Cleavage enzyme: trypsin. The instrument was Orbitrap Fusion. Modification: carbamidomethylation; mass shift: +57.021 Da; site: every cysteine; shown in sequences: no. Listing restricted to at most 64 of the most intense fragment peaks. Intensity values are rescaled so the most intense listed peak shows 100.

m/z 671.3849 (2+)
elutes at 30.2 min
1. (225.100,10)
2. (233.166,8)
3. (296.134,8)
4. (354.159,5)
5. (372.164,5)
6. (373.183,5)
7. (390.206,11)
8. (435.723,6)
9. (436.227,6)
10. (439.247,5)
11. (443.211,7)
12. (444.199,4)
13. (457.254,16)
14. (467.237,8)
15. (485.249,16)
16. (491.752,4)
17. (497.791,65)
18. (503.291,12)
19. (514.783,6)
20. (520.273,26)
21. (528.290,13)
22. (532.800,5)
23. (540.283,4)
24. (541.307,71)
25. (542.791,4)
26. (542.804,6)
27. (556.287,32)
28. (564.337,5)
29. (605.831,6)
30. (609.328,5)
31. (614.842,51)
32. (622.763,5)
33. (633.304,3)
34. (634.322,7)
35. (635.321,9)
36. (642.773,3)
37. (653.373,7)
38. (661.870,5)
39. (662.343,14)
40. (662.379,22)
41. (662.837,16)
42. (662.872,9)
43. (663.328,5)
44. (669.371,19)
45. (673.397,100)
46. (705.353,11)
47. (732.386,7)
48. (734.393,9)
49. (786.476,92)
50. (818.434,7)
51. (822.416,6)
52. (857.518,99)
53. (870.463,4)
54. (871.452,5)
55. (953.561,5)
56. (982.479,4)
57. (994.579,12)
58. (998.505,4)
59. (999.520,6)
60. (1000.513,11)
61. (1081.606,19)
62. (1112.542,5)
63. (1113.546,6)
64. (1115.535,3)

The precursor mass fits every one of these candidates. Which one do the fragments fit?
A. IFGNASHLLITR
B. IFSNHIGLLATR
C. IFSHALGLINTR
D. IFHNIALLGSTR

C
Matched b and y ions per candidate: 3 for A, 5 for B, 13 for C and 3 for D.

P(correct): 99%
Ions assigned: 390.206 is y3+, 503.291 is y4+, 673.397 is y6+, 786.476 is y7+, 857.518 is y8+, 994.579 is y9+, 497.791 is y9++, 1081.606 is y10+, 541.307 is y10++, 614.842 is y11++, 485.249 is b4+, 556.287 is b5+, 669.371 is b6+, 373.183 is y3-NH3+, 605.831 is y11-H2O++, 467.237 is b4-H2O+, 233.166 is a2+, 457.254 is a4+, 528.290 is a5+, 662.379 is parent-H2O++, 662.872 is parent-NH3++, 296.134 is int(SHA), 372.164 is int(FSH)